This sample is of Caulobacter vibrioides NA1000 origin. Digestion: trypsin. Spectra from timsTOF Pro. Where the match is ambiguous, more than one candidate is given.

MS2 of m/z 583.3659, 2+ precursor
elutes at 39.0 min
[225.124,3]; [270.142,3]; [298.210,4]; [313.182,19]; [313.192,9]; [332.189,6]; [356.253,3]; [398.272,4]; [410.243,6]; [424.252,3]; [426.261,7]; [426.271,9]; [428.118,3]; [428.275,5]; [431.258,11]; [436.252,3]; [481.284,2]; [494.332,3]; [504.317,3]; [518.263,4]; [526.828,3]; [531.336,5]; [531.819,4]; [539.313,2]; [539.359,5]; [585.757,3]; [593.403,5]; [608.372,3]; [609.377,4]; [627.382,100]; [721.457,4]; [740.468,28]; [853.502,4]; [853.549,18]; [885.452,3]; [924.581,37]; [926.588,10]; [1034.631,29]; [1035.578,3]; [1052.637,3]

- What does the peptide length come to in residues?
  It has 11 residues.

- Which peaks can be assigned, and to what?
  [(627.382, "y6"), (924.581, "y9"), (740.468, "y7"), (313.182, "b3"), (853.549, "y8"), (431.258, "y4"), (426.271, "b4"), (332.189, "y3"), (539.359, "b5"), (298.210, "ALI internal"), (424.252, "PVVQ internal"), (1052.637, "y10"), (526.828, "y10²⁺"), (225.124, "b2-NH3")]

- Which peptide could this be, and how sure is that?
  LQALIPVVQGK (99%)

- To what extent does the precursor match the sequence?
  From the calculated m/z, 583.3688, an error of -5.0 ppm follows.